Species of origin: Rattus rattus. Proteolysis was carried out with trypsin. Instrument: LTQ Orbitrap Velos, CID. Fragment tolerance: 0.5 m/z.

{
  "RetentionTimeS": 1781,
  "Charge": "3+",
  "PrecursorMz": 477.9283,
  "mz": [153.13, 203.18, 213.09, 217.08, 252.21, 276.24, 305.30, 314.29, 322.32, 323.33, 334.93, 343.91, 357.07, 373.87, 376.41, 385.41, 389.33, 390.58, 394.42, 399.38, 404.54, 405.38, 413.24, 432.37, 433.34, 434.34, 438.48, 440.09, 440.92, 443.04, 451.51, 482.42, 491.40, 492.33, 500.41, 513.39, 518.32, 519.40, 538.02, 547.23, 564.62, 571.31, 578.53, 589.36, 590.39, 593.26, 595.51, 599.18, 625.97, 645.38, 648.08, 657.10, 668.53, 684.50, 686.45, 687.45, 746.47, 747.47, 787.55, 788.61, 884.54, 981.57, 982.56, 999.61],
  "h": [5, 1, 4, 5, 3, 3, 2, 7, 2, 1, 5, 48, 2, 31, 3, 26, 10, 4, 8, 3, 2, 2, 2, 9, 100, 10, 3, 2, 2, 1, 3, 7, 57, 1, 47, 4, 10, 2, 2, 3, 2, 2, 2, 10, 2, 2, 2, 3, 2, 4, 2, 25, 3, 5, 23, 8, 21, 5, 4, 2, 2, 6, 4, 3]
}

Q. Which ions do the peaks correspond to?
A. y2 +RT = 276.24, y3 +L = 389.33, y4 +E = 518.32, y5 +A = 589.36, y6 +P = 686.45, y6(2+) = 343.91, y7 +T = 787.55, y7(2+) = 394.42, y9 +PD = 999.61, y9(2+) = 500.41, b1 +[iTRAQ8plex]-Q = 433.34, b3 +PD = 645.38, b4 +T = 746.47, b4(2+) = 373.87, b9(2+) = 657.10, y7-H2O(2+) = 385.41, y8-H2O = 884.54, y9-H2O = 981.57, y9-H2O(2+) = 491.40, b5-H2O(2+) = 413.24, a1 = 405.38, b1 isotope = 434.34, y4 isotope = 519.40, y5 isotope = 590.39, y6 isotope = 687.45, b4 isotope = 747.47, y7 isotope = 788.61

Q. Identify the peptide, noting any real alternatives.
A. [iTRAQ8plex]-QPDTPAELRT
Confidence: very strong, 99%
Not ruled out: -

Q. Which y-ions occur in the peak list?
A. y2, y3, y4, y5, y6, y7 and y9.

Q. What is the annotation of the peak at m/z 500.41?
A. At m/z 500.41 the ion is y9(2+), which denotes the last 9 residues (PDTPAELRT), charge 2+.

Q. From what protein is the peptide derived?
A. Maleylacetoacetate isomerase (Gstz1, P57113, Rattus norvegicus), residues 207 to 216.

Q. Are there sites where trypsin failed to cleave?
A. It contains 1, located after R9.